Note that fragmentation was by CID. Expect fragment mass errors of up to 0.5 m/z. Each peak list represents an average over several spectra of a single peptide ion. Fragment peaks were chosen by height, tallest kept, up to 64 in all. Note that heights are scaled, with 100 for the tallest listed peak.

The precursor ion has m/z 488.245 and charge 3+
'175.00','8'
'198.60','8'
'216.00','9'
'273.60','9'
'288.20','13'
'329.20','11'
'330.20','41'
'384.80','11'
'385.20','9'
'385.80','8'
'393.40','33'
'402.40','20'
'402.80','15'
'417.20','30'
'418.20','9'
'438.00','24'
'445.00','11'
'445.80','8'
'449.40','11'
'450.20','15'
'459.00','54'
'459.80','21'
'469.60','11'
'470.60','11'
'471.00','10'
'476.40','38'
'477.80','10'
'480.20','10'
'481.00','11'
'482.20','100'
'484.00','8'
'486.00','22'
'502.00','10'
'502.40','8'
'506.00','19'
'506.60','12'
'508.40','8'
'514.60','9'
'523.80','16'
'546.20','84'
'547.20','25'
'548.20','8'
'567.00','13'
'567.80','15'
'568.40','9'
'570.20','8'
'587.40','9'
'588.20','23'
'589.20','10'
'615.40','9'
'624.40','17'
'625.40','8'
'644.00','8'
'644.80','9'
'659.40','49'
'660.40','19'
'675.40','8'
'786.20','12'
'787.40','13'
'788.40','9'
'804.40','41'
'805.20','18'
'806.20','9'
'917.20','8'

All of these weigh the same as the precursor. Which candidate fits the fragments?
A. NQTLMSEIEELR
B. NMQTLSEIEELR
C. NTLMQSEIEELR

Option: C; peptide: NTLMQSEIEELR. Matched b and y ions: 13 for A, 13 for B and 19 for C.

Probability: 99%
Assignments:
175.00 → y(1)
288.20 → y(2)
417.20 → y(3)
546.20 → y(4)
273.60 → y(4)++
659.40 → y(5)
330.20 → y(5)++
502.40 → y(8)++
567.80 → y(9)++
624.40 → y(10)++
216.00 → b(2)
329.20 → b(3)
675.40 → b(6)
804.40 → b(7)
402.80 → b(7)++
917.20 → b(8)
459.00 → b(8)++
523.80 → b(9)++
644.80 → b(11)++
570.20 → b(5)-H2O
588.20 → b(5) or b(10)++
482.20 → prec-H2O+++
418.20 → y(3) isotope
547.20 → y(4) isotope
660.40 → y(5) isotope